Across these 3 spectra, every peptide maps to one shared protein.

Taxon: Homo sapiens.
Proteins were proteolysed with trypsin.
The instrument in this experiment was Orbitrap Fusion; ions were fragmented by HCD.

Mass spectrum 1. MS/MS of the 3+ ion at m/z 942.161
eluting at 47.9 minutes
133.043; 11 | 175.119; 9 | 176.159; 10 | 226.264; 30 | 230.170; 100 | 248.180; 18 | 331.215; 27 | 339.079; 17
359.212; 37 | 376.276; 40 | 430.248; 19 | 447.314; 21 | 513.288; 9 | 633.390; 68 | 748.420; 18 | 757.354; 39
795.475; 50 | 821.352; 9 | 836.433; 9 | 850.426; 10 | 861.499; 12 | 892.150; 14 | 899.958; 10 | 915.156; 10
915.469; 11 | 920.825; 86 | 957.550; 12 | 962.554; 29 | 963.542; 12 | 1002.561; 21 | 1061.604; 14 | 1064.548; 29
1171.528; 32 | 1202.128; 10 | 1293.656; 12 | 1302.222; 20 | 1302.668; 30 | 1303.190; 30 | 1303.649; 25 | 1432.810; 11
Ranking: {"(tmt)-EAM(ox)EDGEIDGNK(tmt)VTLDWAK(tmt)": "99%"}
Annotated peaks:
cleaved tag: 230.170
a1: 331.215
b1: 359.212
y1: 376.276
b2: 430.248
y2: 447.314
b3-CH4SO: 513.288
y3: 633.390
y4: 748.420
b5-CH4SO: 757.354
y10^2: 795.475
b5: 821.352
y5: 861.499
prec-CH4SO^3: 920.825
y6: 962.554
y14^2: 1002.561
y7: 1061.604
b9-CH4SO: 1171.528

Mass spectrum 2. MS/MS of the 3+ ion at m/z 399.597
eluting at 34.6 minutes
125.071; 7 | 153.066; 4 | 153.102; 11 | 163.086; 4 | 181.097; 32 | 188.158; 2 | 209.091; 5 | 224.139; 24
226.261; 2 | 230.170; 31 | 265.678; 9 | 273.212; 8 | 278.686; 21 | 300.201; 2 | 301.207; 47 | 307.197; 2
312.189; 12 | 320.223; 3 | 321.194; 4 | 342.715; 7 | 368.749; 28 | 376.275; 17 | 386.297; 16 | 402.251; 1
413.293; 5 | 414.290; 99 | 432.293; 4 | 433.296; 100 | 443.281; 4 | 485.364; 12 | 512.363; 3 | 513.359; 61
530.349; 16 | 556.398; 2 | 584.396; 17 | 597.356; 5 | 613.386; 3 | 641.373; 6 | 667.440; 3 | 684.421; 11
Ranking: {"(tmt)-ALVAT(-h2o)PGK(tmt)": "90%"}
Annotated peaks:
int. T(-h2o)P-CO: 153.102
int. T(-h2o)P-H2O: 163.086
int. T(-h2o)P: 181.097
cleaved tag: 230.170
y3^2: 265.678
a1: 273.212
b1: 301.207
y4^2: 307.197
y5^2: 342.715
y1: 376.275
a2: 386.297
b2: 414.290
y2: 433.296
a3: 485.364
b3: 513.359
y3: 530.349
a4: 556.398
b4: 584.396
y4: 613.386
b5: 667.440
y5: 684.421

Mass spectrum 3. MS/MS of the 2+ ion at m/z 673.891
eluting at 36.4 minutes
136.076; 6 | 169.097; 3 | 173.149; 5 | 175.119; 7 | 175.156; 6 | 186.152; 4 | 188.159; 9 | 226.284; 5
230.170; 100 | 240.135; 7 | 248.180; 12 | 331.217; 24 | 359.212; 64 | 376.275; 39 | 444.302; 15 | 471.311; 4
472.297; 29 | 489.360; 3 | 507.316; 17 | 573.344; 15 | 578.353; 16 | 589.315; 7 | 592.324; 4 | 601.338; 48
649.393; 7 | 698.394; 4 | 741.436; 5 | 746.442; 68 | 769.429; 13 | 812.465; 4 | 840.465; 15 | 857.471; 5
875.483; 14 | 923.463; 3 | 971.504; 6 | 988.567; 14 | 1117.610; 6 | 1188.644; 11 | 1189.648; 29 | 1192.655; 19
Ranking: {"(tmt)-EIEPAAMK(tmt)": "99%"}
Annotated peaks:
int. PA: 169.097
cleaved tag: 230.170
int. PAA: 240.135
a1: 331.217
b1: 359.212
y1: 376.275
a2: 444.302
b2: 472.297
y2: 507.316
a3: 573.344
y3: 578.353
b3: 601.338
y4: 649.393
b4: 698.394
a5: 741.436
y5: 746.442
b5: 769.429
a6: 812.465
b6: 840.465
y6-H2O: 857.471
y6: 875.483
b7: 971.504
y7: 988.567

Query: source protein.
Nucleolin (NCL, P19338).

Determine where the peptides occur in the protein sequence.
ALVATPGK (117-124), EIEPAAMK (169-176), EAMEDGEIDGNKVTLDWAK (628-646).

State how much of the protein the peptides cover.
5% coverage, from 35 of 710 residues.